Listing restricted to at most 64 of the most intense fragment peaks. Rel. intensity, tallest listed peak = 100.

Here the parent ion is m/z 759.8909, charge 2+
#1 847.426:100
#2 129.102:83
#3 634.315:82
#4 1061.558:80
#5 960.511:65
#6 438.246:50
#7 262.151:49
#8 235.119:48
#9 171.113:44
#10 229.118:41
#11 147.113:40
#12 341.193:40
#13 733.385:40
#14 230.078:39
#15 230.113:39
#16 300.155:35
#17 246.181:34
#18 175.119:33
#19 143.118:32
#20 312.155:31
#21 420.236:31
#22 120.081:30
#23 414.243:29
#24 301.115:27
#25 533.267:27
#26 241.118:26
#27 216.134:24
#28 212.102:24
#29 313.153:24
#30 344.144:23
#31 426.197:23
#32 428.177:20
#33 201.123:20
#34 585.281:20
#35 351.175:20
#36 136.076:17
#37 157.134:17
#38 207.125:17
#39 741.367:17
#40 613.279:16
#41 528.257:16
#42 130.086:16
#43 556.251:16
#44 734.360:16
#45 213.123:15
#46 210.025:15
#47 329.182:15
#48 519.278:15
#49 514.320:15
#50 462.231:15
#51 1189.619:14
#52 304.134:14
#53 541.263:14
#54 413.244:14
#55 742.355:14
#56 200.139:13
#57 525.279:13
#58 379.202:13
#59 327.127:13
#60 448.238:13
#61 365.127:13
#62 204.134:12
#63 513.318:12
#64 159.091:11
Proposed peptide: IDTQTLNVTAAESR [99%]
Modifications: none
Molecular formula: C62H107N19O25
Error: -0.9 ppm
Matched intensity: 35%
Backbone bonds with an ion: 11 of 13
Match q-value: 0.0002
From protein: Flagellar hook-associated protein 3 (TDE_2353, Q73K69)
Precursor neutral mass: 1517.767 Da
Residues the ladder does not order: I1-D2, A11-E12
Marked peaks: [(175.12, "y1"), (201.12, "a2"), (229.12, "b2"), (262.15, "y2"), (312.16, "b3-H2O"), (329.18, "int. TLN"), (462.23, "y4"), (533.27, "y5"), (541.26, "b5-H2O"), (634.32, "y6"), (733.39, "y7"), (847.43, "y8"), (960.51, "y9"), (1061.56, "y10"), (1189.62, "y11")]

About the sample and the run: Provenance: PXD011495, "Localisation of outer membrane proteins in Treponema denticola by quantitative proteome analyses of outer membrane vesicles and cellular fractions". Taxonomy: Treponema denticola ATCC 35405. The sample: strain: ATCC 35405. Proteins were subjected to digestion with trypsin. Run on Q Exactive.